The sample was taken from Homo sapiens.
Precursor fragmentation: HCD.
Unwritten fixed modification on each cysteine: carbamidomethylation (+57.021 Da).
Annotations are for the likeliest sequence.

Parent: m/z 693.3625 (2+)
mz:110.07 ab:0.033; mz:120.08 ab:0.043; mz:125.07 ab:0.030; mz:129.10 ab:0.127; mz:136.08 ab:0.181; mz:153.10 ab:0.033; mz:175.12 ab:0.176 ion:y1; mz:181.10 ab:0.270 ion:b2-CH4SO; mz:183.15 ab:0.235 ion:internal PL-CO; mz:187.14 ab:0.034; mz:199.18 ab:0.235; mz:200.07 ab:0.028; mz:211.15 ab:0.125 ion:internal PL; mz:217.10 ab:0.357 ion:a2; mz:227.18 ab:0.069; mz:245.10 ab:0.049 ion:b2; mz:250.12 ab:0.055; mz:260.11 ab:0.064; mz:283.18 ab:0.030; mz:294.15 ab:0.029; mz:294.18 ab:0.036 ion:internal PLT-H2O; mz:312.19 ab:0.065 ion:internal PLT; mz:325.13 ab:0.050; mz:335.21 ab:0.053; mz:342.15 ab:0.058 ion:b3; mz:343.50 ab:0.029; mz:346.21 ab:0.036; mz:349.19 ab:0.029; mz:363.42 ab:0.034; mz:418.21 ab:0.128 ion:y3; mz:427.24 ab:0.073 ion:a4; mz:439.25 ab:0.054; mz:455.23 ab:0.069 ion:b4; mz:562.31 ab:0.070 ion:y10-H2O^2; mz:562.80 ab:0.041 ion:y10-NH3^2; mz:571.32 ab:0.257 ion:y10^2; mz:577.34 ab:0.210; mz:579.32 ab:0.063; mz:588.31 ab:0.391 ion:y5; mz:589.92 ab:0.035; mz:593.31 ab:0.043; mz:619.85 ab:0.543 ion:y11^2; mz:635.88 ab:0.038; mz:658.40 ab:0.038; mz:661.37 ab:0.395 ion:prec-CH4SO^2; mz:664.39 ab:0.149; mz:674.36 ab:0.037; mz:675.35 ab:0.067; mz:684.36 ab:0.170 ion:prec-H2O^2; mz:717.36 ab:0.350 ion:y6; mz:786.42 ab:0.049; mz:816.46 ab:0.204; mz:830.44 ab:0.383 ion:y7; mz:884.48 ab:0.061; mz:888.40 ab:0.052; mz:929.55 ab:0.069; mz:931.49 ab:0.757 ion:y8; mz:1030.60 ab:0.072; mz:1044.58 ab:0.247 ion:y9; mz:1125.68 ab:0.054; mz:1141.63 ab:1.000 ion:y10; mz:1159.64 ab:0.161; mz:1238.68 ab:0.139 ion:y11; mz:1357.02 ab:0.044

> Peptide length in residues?
Its length is 12 residues.

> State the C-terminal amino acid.
R (arginine).

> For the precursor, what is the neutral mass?
1384.710 Da [(m/z − 1.00728) × 2].

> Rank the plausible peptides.
1. M(ox)PPLTLEGIQDR, almost certain

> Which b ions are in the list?
b2, b3 and b4.

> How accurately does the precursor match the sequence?
The m/z should be 693.3583 in theory, so the error is +6.1 ppm.

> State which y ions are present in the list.
y1, y3, y5, y6, y7, y8, y9, y10 and y11.

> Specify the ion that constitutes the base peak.
The annotation at m/z 1141.63 is y10, which stands for the last 10 residues (PLTLEGIQDR), charge 1+.